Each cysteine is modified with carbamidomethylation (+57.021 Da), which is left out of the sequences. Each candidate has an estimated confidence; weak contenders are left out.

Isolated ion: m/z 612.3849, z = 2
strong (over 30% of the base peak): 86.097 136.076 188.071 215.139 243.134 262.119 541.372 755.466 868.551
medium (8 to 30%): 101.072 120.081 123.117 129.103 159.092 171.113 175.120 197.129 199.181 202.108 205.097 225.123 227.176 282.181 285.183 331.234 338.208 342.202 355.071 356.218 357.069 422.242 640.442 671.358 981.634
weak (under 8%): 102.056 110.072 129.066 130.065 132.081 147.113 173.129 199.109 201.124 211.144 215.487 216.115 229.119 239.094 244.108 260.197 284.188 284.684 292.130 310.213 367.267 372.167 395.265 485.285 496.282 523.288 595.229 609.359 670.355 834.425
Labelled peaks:
147.113: y1
260.197: y2
331.234: y3
541.372: y5
640.442: y6
755.466: y7
868.551: y8
981.634: y9
243.134: b2
356.218: b3
129.103: y1-18
225.123: b2-18
338.208: b3-18
102.056: a1
215.139: a2
197.129: internal-VP
199.181: internal-II-28
201.124: internal-ID-28
211.144: internal-PL
227.176: internal-II
229.119: internal-ID
282.181: internal-PLA
310.213: internal-VPL
342.202: internal-IID
395.265: internal-PLAL
86.097: Imm-L/I
Candidate: EIIIDVPLALK (confidence 99%)
Elemental formula: C58H102N12O16
Error: +1.3 ppm
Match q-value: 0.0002
Organism: Ectocarpus siliculosus
Measured neutral mass: 1222.755 Da
Order not fixed by the main ion series: E1-I2, P7-L8

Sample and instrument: Source organism: Ectocarpus siliculosus. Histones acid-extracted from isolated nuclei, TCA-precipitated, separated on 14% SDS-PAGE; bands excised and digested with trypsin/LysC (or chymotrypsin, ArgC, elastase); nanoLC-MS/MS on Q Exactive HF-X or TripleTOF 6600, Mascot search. Conditions of this sample: strain: Ec32; material: histones from isolated nuclei; extract: acid-extracted histones, SDS-PAGE gel band, protease digest. Enzyme used for proteolysis: trypsin. Precursors were fragmented using HCD; instrument: Q Exactive HF-X.